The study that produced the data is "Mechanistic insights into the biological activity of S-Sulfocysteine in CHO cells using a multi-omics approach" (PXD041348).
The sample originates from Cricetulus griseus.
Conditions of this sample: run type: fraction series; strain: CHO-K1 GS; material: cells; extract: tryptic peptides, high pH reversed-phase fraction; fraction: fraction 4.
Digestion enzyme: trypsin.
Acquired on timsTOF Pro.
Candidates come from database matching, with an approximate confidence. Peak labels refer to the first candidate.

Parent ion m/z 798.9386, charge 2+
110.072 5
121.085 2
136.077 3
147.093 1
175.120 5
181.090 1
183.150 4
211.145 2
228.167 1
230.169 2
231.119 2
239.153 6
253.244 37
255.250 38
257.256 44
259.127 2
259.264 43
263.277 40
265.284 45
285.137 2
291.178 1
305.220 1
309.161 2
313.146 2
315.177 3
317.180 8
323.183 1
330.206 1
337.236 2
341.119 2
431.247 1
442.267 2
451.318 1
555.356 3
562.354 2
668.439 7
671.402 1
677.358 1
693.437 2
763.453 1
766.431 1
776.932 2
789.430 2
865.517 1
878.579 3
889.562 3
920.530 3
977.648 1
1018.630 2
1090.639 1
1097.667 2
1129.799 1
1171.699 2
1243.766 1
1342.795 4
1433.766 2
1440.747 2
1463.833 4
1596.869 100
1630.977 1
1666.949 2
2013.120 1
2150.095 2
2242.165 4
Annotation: none made
Candidates: no reliable match
Precursor neutral mass: 1595.863 Da